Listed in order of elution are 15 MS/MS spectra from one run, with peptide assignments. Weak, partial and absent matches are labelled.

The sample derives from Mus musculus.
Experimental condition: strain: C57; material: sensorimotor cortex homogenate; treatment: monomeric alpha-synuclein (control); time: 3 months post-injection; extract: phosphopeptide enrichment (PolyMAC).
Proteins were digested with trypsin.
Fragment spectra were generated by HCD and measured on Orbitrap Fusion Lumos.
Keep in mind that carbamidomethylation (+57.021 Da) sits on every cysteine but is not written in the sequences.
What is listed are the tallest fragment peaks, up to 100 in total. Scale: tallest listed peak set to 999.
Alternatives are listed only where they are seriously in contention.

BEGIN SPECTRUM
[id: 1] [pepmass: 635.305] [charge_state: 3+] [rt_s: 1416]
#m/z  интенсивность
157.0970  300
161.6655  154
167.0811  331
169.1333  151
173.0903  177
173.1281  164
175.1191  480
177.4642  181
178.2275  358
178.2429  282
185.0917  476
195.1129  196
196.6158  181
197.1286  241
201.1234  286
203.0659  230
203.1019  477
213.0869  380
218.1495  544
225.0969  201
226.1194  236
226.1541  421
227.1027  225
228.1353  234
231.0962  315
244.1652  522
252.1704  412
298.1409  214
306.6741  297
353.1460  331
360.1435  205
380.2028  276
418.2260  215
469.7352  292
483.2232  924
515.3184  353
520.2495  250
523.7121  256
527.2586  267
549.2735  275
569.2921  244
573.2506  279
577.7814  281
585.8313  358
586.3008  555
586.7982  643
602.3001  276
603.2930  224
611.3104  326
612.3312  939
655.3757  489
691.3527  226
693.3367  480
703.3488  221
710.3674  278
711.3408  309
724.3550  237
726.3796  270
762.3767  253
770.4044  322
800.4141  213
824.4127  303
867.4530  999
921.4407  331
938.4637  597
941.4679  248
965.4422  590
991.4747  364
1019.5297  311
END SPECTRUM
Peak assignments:
218.1495,y2
515.3184,y5
965.4422,y9
483.2232,y9^2
527.2586,b5
711.3408,b7
824.4127,b8
938.4637,b9
469.7352,b9^2
201.1234,y2-NH3
655.3757,y7-H3PO4
770.4044,y8-H3PO4
867.4530,y9-H3PO4
693.3367,b7-H2O
921.4407,b9-NH3
602.3001,precursor-H3PO4^3
Top candidate: KSHSSPSLNPDAS[+79.9663]PVTAK with an M+1 precursor (very likely, 90%)
Modifications: phosphorylation on S13; Matched intensity: 31%

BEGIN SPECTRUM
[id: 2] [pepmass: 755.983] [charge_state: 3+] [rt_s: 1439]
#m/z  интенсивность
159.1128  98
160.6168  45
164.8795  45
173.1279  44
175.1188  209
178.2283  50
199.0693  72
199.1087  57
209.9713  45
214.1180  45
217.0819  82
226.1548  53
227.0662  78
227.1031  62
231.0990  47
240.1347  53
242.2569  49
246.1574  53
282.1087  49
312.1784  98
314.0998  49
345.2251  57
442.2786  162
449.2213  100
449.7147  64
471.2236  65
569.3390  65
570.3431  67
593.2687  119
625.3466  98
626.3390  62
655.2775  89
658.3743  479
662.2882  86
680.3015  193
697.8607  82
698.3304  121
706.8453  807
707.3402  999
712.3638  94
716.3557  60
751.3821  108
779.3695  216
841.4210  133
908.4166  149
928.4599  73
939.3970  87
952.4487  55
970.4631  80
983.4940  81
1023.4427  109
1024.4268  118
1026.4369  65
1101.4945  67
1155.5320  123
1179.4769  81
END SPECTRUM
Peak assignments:
175.1188,y1
246.1574,y2
345.2251,y3
442.2786,y4
939.3970,y8
593.2687,b5
680.3015,b6
779.3695,b7
908.4166,b8
1023.4427,b9
625.3466,y6-H3PO4
841.4210,y8-H3PO4
970.4631,y9-H3PO4
662.2882,b6-H2O
Top candidate: RASYDSVEDSSESENS[+79.9663]PVAR with an M+1 precursor (very likely, 95%)
Modifications: phosphorylation on S16; Matched intensity: 26%

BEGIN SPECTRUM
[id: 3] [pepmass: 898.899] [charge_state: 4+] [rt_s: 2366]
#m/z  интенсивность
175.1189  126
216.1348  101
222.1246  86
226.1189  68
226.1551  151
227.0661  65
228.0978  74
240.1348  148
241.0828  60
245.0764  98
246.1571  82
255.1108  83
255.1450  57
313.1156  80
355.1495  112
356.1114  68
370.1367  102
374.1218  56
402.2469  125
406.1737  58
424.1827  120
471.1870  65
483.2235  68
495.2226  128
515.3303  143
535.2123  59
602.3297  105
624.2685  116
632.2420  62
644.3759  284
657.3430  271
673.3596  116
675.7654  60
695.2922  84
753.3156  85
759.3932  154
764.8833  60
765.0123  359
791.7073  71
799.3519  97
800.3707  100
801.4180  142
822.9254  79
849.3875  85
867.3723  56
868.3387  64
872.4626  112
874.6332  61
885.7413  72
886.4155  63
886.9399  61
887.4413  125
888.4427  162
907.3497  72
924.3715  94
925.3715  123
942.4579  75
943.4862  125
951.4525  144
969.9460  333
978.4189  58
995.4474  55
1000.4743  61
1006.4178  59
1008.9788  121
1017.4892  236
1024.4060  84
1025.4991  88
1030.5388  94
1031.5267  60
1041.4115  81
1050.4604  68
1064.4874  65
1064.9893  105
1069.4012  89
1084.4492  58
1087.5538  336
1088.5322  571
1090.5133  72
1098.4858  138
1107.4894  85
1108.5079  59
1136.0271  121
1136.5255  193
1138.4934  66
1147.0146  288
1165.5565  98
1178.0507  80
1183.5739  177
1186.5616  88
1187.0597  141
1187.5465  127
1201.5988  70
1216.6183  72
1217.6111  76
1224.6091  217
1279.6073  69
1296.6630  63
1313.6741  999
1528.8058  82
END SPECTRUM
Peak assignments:
175.1189,y1
602.3297,y6
673.3596,y7
801.4180,y8
872.4626,y9
943.4862,y10
1030.5388,y11
1087.5538,y12
1224.6091,y13
969.9460,y19^2
1098.4858,y21^2
1147.0146,y22^2
765.0123,y22^3
885.7413,y26^3
255.1450,y2-NH3
1138.4934,y22-NH3^2
483.2235,b6-H2O
1201.5988,b14-H3PO4
Top candidate: GTPSGTPATS[+79.9663]PPPAPPCPQDDCVHGSAAQASATAPR with an M+1 precursor (long shot, 35%); or GTPSGT[+79.9663]PATSPPPAPPCPQDDCVHGSAAQASATAPR with an M+1 precursor (long shot, 20%); or GT[+79.9663]PSGTPATSPPPAPPCPQDDCVHGSAAQASATAPR with an M+1 precursor (long shot, 20%); or GTPS[+79.9663]GTPATSPPPAPPCPQDDCVHGSAAQASATAPR with an M+1 precursor (long shot, 10%)
Localization is not certain.

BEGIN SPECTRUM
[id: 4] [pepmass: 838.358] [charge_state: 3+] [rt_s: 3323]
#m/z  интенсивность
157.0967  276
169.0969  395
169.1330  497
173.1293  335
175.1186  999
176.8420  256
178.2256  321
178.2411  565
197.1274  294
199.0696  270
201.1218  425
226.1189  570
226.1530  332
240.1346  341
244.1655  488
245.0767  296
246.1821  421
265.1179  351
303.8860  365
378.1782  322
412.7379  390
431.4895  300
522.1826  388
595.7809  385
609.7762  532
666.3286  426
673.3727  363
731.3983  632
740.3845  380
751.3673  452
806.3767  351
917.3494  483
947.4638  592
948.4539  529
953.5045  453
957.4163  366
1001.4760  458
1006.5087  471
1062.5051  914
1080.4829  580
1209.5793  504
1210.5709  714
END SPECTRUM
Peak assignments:
175.1186,y1
731.3983,y6
947.4638,y8
1062.5051,y9
1209.5793,y10
522.1826,b4
265.1179,a2
Top candidate: YEDNKGS[+79.9663]NDSIFDSEAKDLER with an M+1 precursor (toss-up, 40%); or YEDNKGSNDS[+79.9663]IFDSEAKDLER with an M+1 precursor (long shot, 35%); or Y[+79.9663]EDNKGSNDSIFDSEAKDLER with an M+1 precursor (long shot, 15%)
Localization is not certain.

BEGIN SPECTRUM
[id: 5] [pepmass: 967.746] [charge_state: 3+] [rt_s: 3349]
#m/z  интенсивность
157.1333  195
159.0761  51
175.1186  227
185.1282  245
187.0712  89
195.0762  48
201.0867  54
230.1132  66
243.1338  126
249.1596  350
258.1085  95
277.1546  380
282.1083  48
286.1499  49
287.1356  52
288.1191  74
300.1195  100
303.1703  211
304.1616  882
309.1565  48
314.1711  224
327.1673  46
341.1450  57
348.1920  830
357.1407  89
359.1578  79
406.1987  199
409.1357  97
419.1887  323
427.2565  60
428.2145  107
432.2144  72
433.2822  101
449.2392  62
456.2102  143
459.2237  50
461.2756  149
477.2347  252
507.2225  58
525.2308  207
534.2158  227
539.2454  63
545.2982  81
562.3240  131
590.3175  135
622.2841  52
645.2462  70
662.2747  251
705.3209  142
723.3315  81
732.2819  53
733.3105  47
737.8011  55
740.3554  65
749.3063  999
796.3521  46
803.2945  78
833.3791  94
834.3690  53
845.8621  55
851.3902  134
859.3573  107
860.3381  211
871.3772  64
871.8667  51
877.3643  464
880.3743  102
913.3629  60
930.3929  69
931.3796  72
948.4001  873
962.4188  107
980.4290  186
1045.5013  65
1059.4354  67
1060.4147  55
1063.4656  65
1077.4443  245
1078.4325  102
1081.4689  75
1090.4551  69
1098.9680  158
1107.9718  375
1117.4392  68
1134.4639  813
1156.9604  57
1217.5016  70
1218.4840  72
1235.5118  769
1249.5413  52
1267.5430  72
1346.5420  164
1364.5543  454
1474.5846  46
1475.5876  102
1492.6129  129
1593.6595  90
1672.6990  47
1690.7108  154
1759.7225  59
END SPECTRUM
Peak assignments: nothing assigned
Top candidate: no peptide assigned

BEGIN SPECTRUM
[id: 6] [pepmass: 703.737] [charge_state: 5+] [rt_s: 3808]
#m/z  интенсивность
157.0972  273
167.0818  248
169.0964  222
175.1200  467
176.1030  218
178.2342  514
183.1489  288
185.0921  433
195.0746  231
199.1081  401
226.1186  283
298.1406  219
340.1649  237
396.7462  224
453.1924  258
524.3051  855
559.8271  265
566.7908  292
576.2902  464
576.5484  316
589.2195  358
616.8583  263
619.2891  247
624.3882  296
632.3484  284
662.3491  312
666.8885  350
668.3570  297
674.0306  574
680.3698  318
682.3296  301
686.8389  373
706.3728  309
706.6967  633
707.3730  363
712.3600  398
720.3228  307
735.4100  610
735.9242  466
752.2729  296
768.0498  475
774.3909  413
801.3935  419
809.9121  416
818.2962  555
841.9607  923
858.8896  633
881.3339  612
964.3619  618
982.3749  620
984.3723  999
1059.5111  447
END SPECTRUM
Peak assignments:
175.1200,y1
624.3882,y5
396.7462,y7^2
524.3051,y10^2
559.8271,y11^2
666.8885,y13^2
735.4100,y14^2
199.1081,b2
818.2962,b7
720.3228,b7-H3PO4
984.3723,b9-H3PO4
Top candidate: TPS[+79.9663]PPEEPS[+79.9663]PLPSPTASPN[+0.9840]HTLAPASPAPVRPR with an M+1 precursor (long shot, 25%); or TPS[+79.9663]PPEEPSPLPSPTAS[+79.9663]PNHTLAPASPAPVRPR with an M+2 precursor (long shot, 20%); or TPS[+79.9663]PPEEPSPLPS[+79.9663]PTASPNHTLAPASPAPVRPR with an M+2 precursor (long shot, 15%); or TPS[+79.9663]PPEEPS[+79.9663]PLPSPTASPNHTLAPASPAPVRPR with an M+2 precursor (long shot, 15%)

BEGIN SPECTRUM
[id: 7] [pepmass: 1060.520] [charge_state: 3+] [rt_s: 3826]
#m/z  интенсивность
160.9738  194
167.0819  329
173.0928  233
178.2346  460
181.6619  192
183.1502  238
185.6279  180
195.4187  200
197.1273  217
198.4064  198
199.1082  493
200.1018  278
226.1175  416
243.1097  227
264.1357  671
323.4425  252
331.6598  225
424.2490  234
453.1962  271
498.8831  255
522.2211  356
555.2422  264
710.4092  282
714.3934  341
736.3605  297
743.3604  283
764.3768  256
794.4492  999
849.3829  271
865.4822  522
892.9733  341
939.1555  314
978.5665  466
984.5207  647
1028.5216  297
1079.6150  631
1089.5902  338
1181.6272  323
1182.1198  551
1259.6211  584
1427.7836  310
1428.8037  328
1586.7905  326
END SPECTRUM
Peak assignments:
794.4492,y8
865.4822,y9
978.5665,y10
1079.6150,y11
1427.7836,y14
714.3934,y14^2
984.5207,y20^2
1089.5902,y22^2
1181.6272,y24^2
199.1082,b2
424.2490,y9-H2O^2
453.1962,int. PPEE
1182.1198,y24^2 iso1
Top candidate: TPS[+79.9663]PPEEPSPLPSPTASPNHTLAPASPAPVR (likely, 70%); or TPSPPEEPS[+79.9663]PLPSPTASPNHTLAPASPAPVR (long shot, 10%); or T[+79.9663]PSPPEEPSPLPSPTASPNHTLAPASPAPVR (long shot, 5%)
Localization is not certain.

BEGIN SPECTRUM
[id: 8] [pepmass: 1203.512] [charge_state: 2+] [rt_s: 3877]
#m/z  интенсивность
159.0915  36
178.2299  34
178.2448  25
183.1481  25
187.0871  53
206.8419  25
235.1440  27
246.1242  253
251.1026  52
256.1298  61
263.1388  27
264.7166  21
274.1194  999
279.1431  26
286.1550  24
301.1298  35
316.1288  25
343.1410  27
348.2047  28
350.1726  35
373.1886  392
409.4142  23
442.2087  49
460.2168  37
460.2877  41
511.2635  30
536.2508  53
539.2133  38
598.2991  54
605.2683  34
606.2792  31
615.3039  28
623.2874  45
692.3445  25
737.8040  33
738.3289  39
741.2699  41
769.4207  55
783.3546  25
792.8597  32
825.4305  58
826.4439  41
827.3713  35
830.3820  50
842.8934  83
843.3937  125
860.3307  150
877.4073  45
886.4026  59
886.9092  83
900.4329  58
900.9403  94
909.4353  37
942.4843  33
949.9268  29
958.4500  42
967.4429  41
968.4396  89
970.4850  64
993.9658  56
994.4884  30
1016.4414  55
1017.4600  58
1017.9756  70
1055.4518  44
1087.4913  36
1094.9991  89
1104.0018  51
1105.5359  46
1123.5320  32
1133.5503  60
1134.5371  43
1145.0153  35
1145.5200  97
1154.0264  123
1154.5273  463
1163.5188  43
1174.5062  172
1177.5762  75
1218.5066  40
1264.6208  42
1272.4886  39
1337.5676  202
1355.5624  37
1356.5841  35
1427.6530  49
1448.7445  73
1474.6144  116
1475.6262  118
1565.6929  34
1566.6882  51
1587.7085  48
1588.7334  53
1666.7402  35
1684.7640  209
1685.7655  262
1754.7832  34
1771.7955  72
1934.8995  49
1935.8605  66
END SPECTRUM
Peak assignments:
1272.4886,y12
274.1194,b2
373.1886,b3
536.2508,b4
623.2874,b5
970.4850,b8
1133.5503,b9
860.3307,y9-H3PO4
1016.4414,y10-H3PO4
1087.4913,y11-H3PO4
1174.5062,y12-H3PO4
1337.5676,y13-H3PO4
1474.6144,y14-H3PO4
1587.7085,y15-H3PO4
1684.7640,y16-H3PO4
842.8934,y16-H3PO4^2
1771.7955,y17-H3PO4
886.4026,y17-H3PO4^2
1934.8995,y18-H3PO4
1017.4600,y19-H3PO4^2
605.2683,b5-H2O
900.4329,b16-H3PO4^2
246.1242,a2
942.4843,a8
1154.0264,precursor-H3PO4^2
235.1440,int. VY-CO
251.1026,int. YS
263.1388,int. VY
286.1550,int. WV
301.1298,int. HY
348.2047,int. PLH
350.1726,int. VYS
598.2991,int. PLHYS
159.0915,imm W
843.3937,y16-H3PO4^2 iso1
886.9092,y17-H3PO4^2 iso1
900.9403,b16-H3PO4^2 iso1
1154.5273,precursor-H3PO4^2 iso1
1475.6262,y14-H3PO4 iso1
1685.7655,y16-H3PO4 iso1
Top candidate: SWVYSPLHYSARPAS[+79.9663]DGESDT with an M+1 precursor (toss-up, 60%); or SWVYSPLHYSARPASDGES[+79.9663]DT with an M+1 precursor (long shot, 35%)
Localization is not certain.

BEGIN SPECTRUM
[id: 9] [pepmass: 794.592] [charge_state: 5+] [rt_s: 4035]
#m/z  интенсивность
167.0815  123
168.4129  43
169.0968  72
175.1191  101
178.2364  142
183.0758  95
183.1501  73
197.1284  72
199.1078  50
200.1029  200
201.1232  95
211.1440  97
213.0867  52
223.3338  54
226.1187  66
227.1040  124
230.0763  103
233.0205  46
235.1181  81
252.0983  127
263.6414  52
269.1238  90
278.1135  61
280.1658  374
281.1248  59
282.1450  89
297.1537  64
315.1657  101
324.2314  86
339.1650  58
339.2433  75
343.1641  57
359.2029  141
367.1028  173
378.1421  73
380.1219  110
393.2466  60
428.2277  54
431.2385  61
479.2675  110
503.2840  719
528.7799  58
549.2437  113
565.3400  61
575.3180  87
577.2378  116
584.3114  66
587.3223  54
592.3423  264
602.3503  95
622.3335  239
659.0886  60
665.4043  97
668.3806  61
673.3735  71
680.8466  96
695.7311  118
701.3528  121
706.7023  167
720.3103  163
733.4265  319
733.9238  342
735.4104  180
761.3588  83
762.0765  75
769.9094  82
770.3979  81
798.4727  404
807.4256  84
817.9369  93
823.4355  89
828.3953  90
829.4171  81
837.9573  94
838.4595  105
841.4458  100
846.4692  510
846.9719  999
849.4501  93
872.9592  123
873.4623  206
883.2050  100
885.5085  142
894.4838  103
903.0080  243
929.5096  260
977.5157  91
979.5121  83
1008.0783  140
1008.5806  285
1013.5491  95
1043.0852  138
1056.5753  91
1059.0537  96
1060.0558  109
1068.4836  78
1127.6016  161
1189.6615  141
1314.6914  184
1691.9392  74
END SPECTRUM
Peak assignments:
175.1191,y1
359.2029,y3
720.3103,y6
230.0763,b3
343.1641,b4
1314.6914,b14
823.4355,b17^2
872.9592,b18^2
929.5096,b19^2
428.2277,y4-H3PO4
622.3335,y6-H3PO4
735.4104,y7-H3PO4
1056.5753,y10-H3PO4
528.7799,y10-H3PO4^2
761.3588,y14-NH3^2
817.9369,y16-H3PO4^2
315.1657,a4
873.4623,b18^2 iso1
Top candidate: GDGLVAPRPGSVAHPPHVIPNS[+79.9663]PPSTPVPHSLPPS[+79.9663]PSR with an M+1 precursor (likely, 75%); or GDGLVAPRPGSVAHPPHVIPNSPPST[+79.9663]PVPHSLPPS[+79.9663]PSR with an M+1 precursor (long shot, 5%)
Localization is not certain.

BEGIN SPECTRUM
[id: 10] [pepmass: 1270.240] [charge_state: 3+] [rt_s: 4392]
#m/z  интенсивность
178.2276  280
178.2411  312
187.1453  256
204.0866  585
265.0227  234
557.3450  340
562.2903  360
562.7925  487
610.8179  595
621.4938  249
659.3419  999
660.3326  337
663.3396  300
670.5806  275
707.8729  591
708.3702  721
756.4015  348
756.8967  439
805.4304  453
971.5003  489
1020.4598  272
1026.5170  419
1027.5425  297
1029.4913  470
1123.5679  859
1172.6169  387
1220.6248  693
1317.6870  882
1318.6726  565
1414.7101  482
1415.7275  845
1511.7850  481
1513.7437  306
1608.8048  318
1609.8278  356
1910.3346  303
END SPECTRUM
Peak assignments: nothing assigned
Top candidate: unknown

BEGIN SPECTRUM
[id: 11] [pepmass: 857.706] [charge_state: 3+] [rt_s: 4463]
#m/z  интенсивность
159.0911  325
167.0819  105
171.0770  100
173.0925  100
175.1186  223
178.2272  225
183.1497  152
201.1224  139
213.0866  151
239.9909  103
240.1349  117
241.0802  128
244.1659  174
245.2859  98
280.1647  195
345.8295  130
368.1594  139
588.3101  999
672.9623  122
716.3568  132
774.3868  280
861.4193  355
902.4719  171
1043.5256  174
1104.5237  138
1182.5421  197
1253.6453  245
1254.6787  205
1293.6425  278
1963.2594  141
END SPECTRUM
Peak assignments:
175.1186,y1
588.3101,y5
774.3868,y6
861.4193,y7
173.0925,b2
1043.5256,y9-H3PO4
201.1224,int. LS
159.0911,imm W
Top candidate: ATETAEEEDDQPLS[+79.9663]LSWPTNTR with an M+1 precursor (very likely, 90%)
Modifications: phosphorylation on S14; Matched intensity: 43%

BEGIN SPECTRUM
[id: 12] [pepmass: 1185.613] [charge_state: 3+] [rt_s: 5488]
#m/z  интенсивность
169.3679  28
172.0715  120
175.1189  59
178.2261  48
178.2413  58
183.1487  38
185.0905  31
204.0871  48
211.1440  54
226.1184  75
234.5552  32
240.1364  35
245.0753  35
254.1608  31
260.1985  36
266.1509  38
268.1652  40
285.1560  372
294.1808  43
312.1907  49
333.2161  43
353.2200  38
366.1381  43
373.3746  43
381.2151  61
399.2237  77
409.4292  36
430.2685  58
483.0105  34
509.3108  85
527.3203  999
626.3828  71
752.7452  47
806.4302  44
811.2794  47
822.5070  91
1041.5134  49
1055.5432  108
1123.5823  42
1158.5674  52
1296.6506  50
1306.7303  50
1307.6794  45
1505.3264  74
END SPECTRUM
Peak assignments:
333.2161,y3
430.2685,y4
527.3203,y5
626.3828,y6
822.5070,y8
172.0715,b2
285.1560,b3
509.3108,y5-H2O
183.1487,int. PL-CO
185.0905,int. PS
211.1440,int. PL
226.1184,int. PQ
254.1608,int. PR
268.1652,int. GLP
294.1808,int. VPP
312.1907,int. PLT
381.2151,int. VPPS
Top candidate: NGIYPLTAFGLPRPQQPQQEEVTS[+79.9663]PVVPPSVK with an M+1 precursor (toss-up, 45%); or NGIYPLTAFGLPRPQQPQQEEVT[+79.9663]SPVVPPSVK with an M+1 precursor (long shot, 10%)
Localization is not certain.

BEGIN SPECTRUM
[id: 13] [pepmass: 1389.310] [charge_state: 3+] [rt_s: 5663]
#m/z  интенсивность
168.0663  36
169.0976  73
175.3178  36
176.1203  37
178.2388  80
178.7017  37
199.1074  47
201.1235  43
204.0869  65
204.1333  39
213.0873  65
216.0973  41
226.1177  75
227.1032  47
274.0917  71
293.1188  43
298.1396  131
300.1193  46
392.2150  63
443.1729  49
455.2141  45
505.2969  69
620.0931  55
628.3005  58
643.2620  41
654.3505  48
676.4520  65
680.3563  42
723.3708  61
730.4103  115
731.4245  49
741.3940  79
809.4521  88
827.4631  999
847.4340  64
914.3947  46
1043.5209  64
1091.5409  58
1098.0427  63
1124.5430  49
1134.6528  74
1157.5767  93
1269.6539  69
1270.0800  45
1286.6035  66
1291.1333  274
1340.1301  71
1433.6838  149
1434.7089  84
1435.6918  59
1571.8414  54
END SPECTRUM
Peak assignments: nothing assigned
Top candidate: unknown

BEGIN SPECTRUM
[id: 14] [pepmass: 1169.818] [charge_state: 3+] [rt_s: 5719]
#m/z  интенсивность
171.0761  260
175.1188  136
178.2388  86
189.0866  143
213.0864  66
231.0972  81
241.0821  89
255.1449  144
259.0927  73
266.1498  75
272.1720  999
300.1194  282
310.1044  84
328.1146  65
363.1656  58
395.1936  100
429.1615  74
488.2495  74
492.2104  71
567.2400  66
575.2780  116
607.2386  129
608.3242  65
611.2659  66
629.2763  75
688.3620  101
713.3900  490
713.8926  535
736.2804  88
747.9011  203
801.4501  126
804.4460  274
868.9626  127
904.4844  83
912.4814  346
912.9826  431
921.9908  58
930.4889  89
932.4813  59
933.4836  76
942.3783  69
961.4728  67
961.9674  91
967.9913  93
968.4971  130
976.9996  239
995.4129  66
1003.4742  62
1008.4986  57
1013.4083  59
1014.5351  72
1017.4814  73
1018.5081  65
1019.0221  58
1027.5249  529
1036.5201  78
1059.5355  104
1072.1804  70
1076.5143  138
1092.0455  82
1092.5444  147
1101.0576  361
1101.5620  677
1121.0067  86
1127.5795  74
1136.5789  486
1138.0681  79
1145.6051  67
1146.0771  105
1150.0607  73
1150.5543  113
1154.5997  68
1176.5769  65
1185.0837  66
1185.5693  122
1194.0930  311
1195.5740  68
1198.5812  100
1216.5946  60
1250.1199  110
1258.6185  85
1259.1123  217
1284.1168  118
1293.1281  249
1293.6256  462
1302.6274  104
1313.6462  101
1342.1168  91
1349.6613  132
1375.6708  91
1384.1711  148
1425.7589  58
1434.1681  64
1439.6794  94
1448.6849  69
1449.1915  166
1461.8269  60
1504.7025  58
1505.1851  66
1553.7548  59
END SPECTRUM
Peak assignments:
175.1188,y1
272.1720,y2
488.2495,y4
575.2780,y5
688.3620,y6
801.4501,y7
930.4889,y8
1059.5355,y9
608.3242,y10^2
1425.7589,y12
713.3900,y12^2
961.4728,y16^2
1076.5143,y18^2
1150.0607,y19^2
1185.5693,y20^2
189.0866,b2
255.1449,y2-NH3
912.4814,y8-H2O
747.9011,y13-H3PO4^2
804.4460,y14-H3PO4^2
868.9626,y15-H3PO4^2
976.9996,y17-H3PO4^2
1017.4814,y17-NH3^2
1027.5249,y18-H3PO4^2
1101.0576,y19-H3PO4^2
1136.5789,y20-H3PO4^2
1176.5769,y20-H2O^2
1194.0930,y21-H3PO4^2
1258.6185,y22-H3PO4^2
1342.1168,y23-H3PO4^2
171.0761,b2-H2O
300.1194,b3-H2O
429.1615,b4-H2O
629.2763,b6-H3PO4
213.0864,int. TE-H2O
231.0972,int. TE
241.0821,int. EE-H2O
259.0927,int. EE
713.8926,y12^2 iso1
961.9674,y16^2 iso1
1101.5620,y19-H3PO4^2 iso1
1150.5543,y19^2 iso1
1259.1123,y22-H3PO4^2 iso1
Top candidate: STEES[+79.9663]LS[+79.9663]EDAFTESELS[+79.9663]PIREELLSSEPR (likely, 80%); or S[+79.9663]TEESLS[+79.9663]EDAFTESELS[+79.9663]PIREELLSSEPR (long shot, 10%); or ST[+79.9663]EESLS[+79.9663]EDAFTESELS[+79.9663]PIREELLSSEPR (long shot, 5%)
Localization is not certain.

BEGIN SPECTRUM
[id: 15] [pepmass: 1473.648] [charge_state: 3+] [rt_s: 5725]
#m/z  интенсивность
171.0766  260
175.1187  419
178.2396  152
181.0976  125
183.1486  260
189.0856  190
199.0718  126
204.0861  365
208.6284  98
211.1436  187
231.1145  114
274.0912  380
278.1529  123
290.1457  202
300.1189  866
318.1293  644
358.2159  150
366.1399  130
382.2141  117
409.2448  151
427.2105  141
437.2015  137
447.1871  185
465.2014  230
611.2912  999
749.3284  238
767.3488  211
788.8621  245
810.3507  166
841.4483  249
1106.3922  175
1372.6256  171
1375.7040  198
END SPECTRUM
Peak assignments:
175.1187,y1
290.1457,y2
427.2105,y3
611.2912,y5
189.0856,b2
318.1293,b3
465.2014,b4
767.3488,y7-H3PO4
1106.3922,y9-NH3
171.0766,b2-H2O
300.1189,b3-H2O
447.1871,b4-H2O
437.2015,a4
183.1486,int. PL-CO
211.1436,int. PL
409.2448,int. PTPL
Top candidate: TSEFPTPLFSGPLEPVACGSVISEGS[+79.9663]PLTEQEESS[+79.9663]PSHDR with an M+1 precursor (long shot, 15%); or TSEFPT[+79.9663]PLFSGPLEPVACGSVISEGSPLTEQEESS[+79.9663]PSHDR with an M+1 precursor (long shot, 15%); or TSEFPTPLFS[+79.9663]GPLEPVACGSVISEGSPLTEQEESS[+79.9663]PSHDR with an M+1 precursor (long shot, 10%)
Localization is not certain.